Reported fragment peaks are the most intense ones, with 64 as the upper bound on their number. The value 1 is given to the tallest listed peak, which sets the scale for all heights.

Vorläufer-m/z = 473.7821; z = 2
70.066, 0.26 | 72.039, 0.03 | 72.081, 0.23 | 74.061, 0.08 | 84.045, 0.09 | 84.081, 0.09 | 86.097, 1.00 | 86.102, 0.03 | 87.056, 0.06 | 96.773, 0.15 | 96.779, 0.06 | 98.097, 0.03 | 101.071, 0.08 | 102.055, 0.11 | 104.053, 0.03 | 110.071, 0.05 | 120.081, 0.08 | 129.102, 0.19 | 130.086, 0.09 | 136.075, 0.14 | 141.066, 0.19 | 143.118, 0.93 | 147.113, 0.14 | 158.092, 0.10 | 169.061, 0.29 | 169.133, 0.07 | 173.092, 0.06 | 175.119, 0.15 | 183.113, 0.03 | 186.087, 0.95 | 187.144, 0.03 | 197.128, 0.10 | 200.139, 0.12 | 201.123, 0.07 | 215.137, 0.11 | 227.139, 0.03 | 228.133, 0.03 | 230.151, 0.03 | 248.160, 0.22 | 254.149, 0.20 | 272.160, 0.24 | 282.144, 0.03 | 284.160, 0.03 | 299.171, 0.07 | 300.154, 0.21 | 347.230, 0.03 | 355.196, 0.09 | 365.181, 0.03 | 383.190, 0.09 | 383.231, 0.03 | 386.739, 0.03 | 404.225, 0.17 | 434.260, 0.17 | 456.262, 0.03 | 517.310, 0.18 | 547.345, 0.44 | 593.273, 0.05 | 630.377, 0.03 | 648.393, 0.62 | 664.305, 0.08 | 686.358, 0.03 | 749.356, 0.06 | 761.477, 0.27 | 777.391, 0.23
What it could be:
#1 ANITLSVTK	99%
Chemical formula: C41H75N11O14
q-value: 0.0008
Measured neutral mass: 945.550 Da
Termini: one end was not made by the enzyme
Residues whose order the peaks leave open: A1-N2
Peaks accounted for: 72.08 imm. V | 74.06 imm. T | 84.08 imm. K-17 | 86.10 imm. L/I | 87.06 imm. N | 129.10 y1-18 | 130.09 y1-17 | 147.11 y1 | 158.09 a2 | 169.06 b2-17 | 183.11 internal LS-18 | 186.09 b2 | 187.14 internal IT-28 | 197.13 internal IT-18 | 200.14 internal NI-28 | 201.12 internal LS | 215.14 internal IT | 228.13 internal NI | 230.15 y2-18 | 248.16 y2 | 282.14 b3-17 | 299.17 b3 | 347.23 y3 | 383.19 b4-17 | 434.26 y4 | 547.35 y5 | 630.38 y6-18 | 648.39 y6 | 761.48 y7

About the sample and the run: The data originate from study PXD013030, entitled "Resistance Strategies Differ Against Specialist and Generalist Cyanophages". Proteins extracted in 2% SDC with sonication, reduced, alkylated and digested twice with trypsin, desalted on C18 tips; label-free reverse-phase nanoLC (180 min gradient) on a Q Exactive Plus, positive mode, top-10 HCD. Proteolysis: trypsin. The method of fragmentation was HCD.